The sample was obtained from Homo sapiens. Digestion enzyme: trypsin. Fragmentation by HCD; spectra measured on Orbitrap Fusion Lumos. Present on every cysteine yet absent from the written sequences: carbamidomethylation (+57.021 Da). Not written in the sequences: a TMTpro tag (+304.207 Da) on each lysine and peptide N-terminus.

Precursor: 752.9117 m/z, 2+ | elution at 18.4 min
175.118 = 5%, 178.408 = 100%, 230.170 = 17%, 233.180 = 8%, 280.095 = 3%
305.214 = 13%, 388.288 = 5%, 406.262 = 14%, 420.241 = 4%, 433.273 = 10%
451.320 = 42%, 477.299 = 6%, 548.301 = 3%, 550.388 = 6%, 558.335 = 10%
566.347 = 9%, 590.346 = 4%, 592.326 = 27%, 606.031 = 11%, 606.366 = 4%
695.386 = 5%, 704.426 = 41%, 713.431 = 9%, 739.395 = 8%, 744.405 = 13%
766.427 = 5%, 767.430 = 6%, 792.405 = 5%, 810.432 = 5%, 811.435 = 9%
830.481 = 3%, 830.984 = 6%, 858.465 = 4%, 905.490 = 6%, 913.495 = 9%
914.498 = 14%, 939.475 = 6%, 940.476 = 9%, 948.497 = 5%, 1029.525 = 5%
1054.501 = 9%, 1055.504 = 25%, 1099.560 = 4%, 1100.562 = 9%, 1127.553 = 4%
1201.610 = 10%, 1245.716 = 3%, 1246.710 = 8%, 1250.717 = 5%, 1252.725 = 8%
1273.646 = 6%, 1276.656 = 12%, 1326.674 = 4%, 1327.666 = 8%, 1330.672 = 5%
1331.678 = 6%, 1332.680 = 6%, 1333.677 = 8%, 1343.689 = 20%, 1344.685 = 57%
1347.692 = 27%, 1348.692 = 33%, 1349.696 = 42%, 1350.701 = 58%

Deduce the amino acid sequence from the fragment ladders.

The precursor's neutral mass is 1503.809 Da, given m/z 752.9117 and charge 2+.

Stepping through the y ions from the C-terminus, beginning from water plus a proton (19.018):
y1 451.320: +432.302 = K(+304.21)
y2 566.347: +115.027 = D
y3 695.386: +129.039 = E
y4 766.427: +71.041 = A
y5 913.495: +147.068 = F
y? 1099.560: +186.065 = a mass that would fit W, or A + D, or E + G
From the last y ion up to MH+: 405.26 = T with the terminal +304.21

b series, N-terminal end first, starting from the mass of a proton (1.007):
b1 406.262: +405.255 = T with the terminal +304.21
b2 477.299: +71.037 = A
b3 592.326: +115.027 = D
b4 739.395: +147.069 = F
b5 810.432: +71.037 = A
b6 939.475: +129.043 = E
b7 1054.501: +115.026 = D
Delta (MH+ - H2O - last b): 432.30 = K(+304.21)

The match is TADFAEDK (calculated mass 1503.807 Da).

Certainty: very strong, 99%
Peak assignments:
ion	m/z
y1	451.320
y2	566.347
y3	695.386
y4	766.427
y5	913.495
y7	1099.560
b1	406.262
b2	477.299
b3	592.326
b4	739.395
b5	810.432
b6	939.475
b7	1054.501
intact tag	305.214